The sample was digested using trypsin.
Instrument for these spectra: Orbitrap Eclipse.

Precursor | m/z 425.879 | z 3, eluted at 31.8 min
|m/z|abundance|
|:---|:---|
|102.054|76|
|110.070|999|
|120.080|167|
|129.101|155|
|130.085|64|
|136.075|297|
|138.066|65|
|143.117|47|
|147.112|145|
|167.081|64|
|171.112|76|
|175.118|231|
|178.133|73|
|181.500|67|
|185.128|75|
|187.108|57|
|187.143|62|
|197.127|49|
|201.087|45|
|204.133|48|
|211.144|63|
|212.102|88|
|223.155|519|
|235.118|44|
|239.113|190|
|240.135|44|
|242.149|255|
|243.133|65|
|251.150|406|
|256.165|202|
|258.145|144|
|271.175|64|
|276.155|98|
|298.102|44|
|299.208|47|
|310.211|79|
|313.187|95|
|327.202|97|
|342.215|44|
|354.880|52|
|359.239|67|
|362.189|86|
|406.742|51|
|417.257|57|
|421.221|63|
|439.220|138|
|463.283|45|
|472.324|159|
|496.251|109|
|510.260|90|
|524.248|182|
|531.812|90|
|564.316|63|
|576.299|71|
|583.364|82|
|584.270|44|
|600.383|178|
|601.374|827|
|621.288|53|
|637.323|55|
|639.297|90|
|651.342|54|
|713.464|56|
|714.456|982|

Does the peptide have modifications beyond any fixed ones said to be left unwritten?
No reportable modification.

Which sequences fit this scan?
THADVLEAYEK
Posterior probability: 99%

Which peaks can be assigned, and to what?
{"imm. E": 102.05, "imm. H": 110.07, "y1-H2O": 129.10, "y1-NH3": 130.09, "imm. Y": 136.08, "y1": 147.11, "b2": 239.11, "y2-H2O": 258.15, "y2": 276.16, "y3": 439.22, "a5": 496.25, "y4": 510.26, "b5": 524.25, "y5-H2O": 621.29, "b6": 637.32, "y5": 639.30}

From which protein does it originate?
Uncharacterized protein (TGME49_306190, A0A125YVN5), residues 128 to 138.

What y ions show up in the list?
y1, y2, y3, y4 and y5.

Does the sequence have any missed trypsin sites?
None present.